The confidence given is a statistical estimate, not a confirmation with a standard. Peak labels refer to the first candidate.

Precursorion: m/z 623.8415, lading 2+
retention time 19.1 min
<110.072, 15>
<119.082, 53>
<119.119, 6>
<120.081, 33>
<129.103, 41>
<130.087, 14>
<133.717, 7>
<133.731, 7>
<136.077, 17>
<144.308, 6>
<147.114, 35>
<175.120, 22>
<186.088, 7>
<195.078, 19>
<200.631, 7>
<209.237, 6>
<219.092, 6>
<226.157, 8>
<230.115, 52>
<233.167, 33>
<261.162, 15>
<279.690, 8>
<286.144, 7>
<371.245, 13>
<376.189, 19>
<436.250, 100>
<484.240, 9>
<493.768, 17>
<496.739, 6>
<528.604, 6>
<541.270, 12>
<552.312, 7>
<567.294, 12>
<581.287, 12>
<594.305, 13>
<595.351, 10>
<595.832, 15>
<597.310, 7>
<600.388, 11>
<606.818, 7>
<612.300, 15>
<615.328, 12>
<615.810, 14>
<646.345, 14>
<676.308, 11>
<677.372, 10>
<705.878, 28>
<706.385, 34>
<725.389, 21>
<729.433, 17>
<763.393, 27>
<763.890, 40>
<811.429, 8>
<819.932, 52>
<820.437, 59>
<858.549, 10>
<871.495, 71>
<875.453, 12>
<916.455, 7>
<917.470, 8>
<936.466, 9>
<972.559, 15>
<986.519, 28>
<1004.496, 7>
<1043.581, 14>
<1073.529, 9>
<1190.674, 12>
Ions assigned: 120.081 [imm. F] | 129.103 [y1-H2O] | 130.087 [y1-NH3] | 147.114 [y1] | 233.167 [a2] | 261.162 [b2] | 376.189 [b3] | 436.250 [y8++] | 493.768 [y9++] | 567.294 [y10++] | 612.300 [internal-PKEADA] | 615.328 [p-NH3++] | 646.345 [y6] | 871.495 [y8] | 916.455 [b8] | 986.519 [y9]
Proposed peptide: LFDPKEADAIK - high, 99%
Modifications: none | Molecular formula: C57H91N13O18 | Precursor mass error: +6.4 ppm | Intensity explained: 37% | Protein: Magnetosome protein MamS/MamX domain-containing protein (C3Y92_09930, A0A4P6HKQ1) | Location: 41-51 | Order not fixed by the main ion series: P4-K5, E6-D8, A9-I10

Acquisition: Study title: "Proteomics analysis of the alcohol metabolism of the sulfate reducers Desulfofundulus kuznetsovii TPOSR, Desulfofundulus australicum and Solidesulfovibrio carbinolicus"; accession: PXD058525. Peptides were produced with trypsin as the protease. The fragmentation method was HCD, and the measurements were made on Orbitrap Exploris 480.